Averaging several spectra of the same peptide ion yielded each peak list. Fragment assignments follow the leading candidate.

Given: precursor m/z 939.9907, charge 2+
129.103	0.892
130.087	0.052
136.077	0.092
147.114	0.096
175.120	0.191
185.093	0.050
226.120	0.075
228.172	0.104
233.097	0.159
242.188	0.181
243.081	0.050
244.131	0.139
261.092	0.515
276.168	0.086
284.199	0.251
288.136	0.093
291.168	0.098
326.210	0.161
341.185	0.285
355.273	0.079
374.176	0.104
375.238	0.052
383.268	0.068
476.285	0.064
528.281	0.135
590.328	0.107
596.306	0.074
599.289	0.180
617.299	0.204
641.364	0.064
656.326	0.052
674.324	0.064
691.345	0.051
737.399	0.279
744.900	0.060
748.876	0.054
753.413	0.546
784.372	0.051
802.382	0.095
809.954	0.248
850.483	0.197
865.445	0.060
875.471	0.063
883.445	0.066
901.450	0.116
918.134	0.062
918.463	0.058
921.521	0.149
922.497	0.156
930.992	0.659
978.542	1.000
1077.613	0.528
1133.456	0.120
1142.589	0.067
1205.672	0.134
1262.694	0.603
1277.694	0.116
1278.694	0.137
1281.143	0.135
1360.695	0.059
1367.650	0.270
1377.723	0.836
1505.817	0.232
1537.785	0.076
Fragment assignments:
ion	m/z
y1	175.12
a2	233.10
IK internal	242.19
b2-H2O	243.08
KD internal	244.13
b2	261.09
y2	276.17
b3	374.18
y3	375.24
y4	476.29
y5	590.33
b5-H2O	599.29
b5	617.30
b6	674.32
y6	737.40
y14-NH3++	744.90
y14++	753.41
b7-H2O	784.37
b7	802.38
y15++	809.95
y7	850.48
y16++	875.47
b8-H2O	883.45
b8	901.45
y8	921.52
precursor-H2O++	930.99
y9	978.54
y10	1077.61
b11	1142.59
y11	1205.67
y12	1262.69
y13-NH3	1360.70
y13	1377.72
y14	1505.82
Candidates, best first:
1. EMIKDGQVGAIFNTVTR - very strong
Mods: none | Chemical formula: C81H135N23O26S | Explained intensity: 67% | From protein: Periplasmic beta-glucosidase (bglX, P33363) | Location: 70-86 | Organism: Escherichia coli

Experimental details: The sample originates from Escherichia coli. MS2 fragmentation method: HCD.